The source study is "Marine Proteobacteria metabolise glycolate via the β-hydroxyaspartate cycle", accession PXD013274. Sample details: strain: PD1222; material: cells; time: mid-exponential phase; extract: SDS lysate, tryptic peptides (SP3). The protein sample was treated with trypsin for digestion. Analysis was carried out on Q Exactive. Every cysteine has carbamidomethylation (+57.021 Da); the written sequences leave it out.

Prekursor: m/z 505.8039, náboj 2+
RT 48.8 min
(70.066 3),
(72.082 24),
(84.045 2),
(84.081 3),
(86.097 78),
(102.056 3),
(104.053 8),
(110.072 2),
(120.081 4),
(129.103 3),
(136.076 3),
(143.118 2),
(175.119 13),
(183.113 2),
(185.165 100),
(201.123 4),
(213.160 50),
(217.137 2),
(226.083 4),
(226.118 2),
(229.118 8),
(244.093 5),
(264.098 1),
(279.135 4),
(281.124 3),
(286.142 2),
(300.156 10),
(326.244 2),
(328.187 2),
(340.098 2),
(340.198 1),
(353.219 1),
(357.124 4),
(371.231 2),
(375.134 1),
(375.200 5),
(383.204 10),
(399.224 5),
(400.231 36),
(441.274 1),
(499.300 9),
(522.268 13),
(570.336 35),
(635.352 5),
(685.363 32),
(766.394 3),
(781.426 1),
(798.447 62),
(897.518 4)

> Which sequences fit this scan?
LVLDAVPQR [secure]

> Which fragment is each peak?
70.066	P immonium
72.082	V immonium
84.045	Q-NH3 immonium
86.097	L/I immonium
175.119	y1+
185.165	a2+
201.123	int(LD-CO)
213.160	b2+
226.118	int(PQ)
229.118	int(LD)
286.142	int(DAV)
300.156	int(LDA)
326.244	b3+
328.187	int(VLD)
383.204	y3-NH3+
399.224	int(VLDA)
400.231	y3+
441.274	b4+
499.300	y4+
570.336	y5+
685.363	y6+
781.426	y7-NH3+
798.447	y7+
897.518	y8+

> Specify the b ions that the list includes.
b2, b3 and b4.

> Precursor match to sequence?
A theoretical m/z of 505.8033 puts the error at +1.2 ppm.

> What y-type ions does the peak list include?
y1, y3, y4, y5, y6, y7 and y8.